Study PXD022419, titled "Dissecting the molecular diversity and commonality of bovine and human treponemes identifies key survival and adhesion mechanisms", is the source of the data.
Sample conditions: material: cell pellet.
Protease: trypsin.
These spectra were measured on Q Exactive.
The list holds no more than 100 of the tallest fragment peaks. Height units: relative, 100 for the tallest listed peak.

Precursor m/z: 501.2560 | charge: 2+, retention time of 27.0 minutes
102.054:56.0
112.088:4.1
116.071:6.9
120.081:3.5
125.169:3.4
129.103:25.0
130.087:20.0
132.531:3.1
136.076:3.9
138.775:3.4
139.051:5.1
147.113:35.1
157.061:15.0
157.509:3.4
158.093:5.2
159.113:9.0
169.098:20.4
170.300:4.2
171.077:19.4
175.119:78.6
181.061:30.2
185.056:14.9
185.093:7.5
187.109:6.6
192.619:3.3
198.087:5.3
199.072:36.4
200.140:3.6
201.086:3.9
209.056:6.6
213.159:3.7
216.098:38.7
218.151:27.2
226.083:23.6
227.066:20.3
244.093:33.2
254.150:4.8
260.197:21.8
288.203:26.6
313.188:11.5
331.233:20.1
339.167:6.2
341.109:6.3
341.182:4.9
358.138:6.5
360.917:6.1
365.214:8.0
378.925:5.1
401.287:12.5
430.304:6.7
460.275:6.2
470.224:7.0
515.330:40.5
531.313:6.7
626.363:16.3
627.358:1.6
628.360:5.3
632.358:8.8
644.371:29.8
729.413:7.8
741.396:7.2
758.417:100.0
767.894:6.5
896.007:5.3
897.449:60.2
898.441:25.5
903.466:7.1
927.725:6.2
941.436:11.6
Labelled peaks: 102.054: immonium E; 112.088: immonium R-NH3; 158.093: y1-NH3+; 175.119: y1+; 216.098: a2+; 226.083: b2-H2O+; 227.066: b2-NH3+; 244.093: b2+; 288.203: y2+; 341.109: b3-NH3+; 358.138: b3+; 401.287: y3+; 515.330: y4+; 626.363: y5-H2O+; 644.371: y5+; 741.396: y6-NH3+; 758.417: y6+
Top hit: NENENLIR, probability 99%
PTMs: none
Theoretical neutral mass: 1000.4938 Da
Error: +3.7 ppm
Share of listed intensity explained: 46%
Cleavages seen: 6 of 7
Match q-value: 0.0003
Probably mixed in: VSSPTAAEIK, 2+, precursor 501.78. Ions: 147.113: y1+; 187.109: b2+; 260.197: y2+; 460.275: y4+; 531.313: y5+; 632.358: y6+; 729.413: y7+